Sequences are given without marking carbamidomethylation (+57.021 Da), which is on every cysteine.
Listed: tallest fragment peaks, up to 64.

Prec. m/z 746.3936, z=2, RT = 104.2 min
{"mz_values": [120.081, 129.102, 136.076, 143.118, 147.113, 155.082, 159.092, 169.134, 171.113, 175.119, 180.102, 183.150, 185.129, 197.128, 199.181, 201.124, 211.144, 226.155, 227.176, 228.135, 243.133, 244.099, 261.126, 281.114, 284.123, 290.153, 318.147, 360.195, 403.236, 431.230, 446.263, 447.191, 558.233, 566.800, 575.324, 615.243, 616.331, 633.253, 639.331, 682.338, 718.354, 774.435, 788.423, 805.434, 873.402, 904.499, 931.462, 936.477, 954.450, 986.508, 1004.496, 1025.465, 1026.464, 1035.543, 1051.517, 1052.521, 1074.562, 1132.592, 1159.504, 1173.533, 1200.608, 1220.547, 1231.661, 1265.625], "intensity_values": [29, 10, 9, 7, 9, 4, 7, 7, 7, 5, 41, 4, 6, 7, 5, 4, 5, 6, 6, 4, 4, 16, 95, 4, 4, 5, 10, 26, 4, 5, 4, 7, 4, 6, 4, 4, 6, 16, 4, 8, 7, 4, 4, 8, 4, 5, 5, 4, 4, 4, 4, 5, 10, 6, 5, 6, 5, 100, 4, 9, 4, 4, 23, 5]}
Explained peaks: 147.113 [y1 +K], 805.434 [y7], 904.499 [y8 +V], 1035.543 [y9 +M], 1132.592 [y10 +P], 566.800 [y10(2+)], 1231.661 [y11 +V], 616.331 [y11(2+)], 261.126 [b2 +LM[+15.9949]], 360.195 [b3 +V], 129.102 [y1-H2O], 197.128 [b2-CH4SO], 201.124 [VT internal], 243.133 [EL internal]
Top candidate: LM[+15.9949]VPMVTEVSELK
Posterior probability: 99%
Modified residues: oxidation on M2 | Theoretical neutral mass: 1490.7724 Da | Mass error: +0.1 ppm | Share of listed intensity explained: 47% | Cleavages seen: 6 of 12 | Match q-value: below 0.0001 | Residues whose order the peaks leave open: L1-M2, T7-L12

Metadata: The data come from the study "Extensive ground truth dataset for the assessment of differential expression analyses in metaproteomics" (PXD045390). Proteolysis was carried out with trypsin. Spectra from Orbitrap Exploris 480, fragmentation method HCD.